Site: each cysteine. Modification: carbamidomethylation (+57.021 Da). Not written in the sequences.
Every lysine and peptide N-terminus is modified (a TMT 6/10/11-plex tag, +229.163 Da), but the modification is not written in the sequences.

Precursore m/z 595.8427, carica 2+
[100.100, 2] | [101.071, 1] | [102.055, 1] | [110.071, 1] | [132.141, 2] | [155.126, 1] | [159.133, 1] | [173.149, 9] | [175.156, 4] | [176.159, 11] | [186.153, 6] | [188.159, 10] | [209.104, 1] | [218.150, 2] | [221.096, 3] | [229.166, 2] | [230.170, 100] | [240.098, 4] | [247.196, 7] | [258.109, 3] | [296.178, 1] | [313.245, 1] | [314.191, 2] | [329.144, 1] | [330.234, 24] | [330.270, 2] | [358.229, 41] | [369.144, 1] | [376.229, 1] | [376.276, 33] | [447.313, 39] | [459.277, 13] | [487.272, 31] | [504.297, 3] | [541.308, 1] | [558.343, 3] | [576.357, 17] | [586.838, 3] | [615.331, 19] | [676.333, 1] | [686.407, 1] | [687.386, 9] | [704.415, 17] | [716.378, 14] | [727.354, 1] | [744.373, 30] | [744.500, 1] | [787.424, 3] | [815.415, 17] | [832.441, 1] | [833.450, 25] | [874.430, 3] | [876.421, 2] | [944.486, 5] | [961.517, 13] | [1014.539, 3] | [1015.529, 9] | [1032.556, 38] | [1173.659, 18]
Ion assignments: [(376.28, "y1"), (447.31, "y2"), (576.36, "y3"), (704.42, "y4"), (833.45, "y5"), (358.23, "b2"), (487.27, "b3"), (615.33, "b4"), (744.37, "b5"), (815.42, "b6"), (558.34, "y3-18"), (686.41, "y4-18"), (687.39, "y4-17"), (330.23, "a2"), (459.28, "a3"), (716.38, "a5"), (586.84, "precursor-18^2"), (240.10, "int(EQ-18)"), (258.11, "int(EQ)"), (329.14, "int(QEA)"), (101.07, "immonium Q"), (102.06, "immonium E"), (230.17, "tag ion")]
Top candidate: AGEQEAK
Conf.: moderate
Not ruled out: AGEEQAK (very weak)
Precursor neutral mass: 1189.671 Da

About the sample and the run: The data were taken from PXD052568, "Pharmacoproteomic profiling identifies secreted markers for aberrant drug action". Sample organism: Homo sapiens. The study profiled the effects of 46 drugs and 8 tool compounds with different levels of liver-injury concern on the secretome of HepaRG hepatocyte-like cells, using TMT-based proteomics. Intracellular thermal proteome profiling was used to link dysregulated mechanisms to extracellular markers. Conditions of this sample: strain: HepaRG. Protease: trypsin.